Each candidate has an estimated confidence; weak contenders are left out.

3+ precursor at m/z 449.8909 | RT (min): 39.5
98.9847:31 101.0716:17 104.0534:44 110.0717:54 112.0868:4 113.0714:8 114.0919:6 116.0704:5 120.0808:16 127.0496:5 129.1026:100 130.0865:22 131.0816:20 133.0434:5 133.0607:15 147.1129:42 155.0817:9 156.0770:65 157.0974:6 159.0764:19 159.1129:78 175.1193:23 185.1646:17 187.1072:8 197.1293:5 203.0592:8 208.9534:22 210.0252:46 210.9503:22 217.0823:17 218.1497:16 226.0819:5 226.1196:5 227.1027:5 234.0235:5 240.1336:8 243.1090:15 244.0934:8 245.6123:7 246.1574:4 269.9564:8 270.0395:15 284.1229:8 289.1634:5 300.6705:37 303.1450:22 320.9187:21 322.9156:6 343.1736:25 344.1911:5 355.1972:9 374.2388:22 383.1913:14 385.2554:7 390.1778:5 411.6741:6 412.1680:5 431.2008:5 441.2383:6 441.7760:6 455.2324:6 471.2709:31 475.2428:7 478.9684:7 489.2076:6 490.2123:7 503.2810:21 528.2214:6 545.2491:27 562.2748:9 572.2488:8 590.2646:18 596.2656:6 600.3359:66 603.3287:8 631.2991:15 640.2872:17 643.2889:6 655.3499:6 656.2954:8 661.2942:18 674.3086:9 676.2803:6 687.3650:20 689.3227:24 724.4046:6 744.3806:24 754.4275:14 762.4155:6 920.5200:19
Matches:
  GDKGMTASPEGVAK	firm, 99%
PTMs: none
Precursor mass error: +0.6 ppm
Bonds covered: 9 of 13
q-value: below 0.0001
Species: Pseudomonas aeruginosa
Observed mass: 1346.651 Da
Fragment assignments:
- M immonium, 104.0534
- y1-H2O+, 129.1026
- y1-NH3+, 130.0865
- y1+, 147.1129
- y3++, 159.1129
- y2+, 218.1497
- b3-NH3+, 284.1229
- y6++, 300.6705
- y7++, 344.1911
- y4+, 374.2388
- int. PEGV, 383.1913
- b5+, 489.2076
- y5+, 503.2810
- b6-H2O+, 572.2488
- b6+, 590.2646
- y6+, 600.3359
- b7-H2O+, 643.2889
- b7+, 661.2942
- y7+, 687.3650

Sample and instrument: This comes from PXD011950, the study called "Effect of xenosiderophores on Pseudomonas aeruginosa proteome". Derived from Pseudomonas aeruginosa PAO1. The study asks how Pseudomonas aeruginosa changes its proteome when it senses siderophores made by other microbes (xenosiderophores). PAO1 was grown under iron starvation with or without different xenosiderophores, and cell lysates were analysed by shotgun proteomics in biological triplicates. Proteins were digested with trypsin. Which instrument? Q Exactive.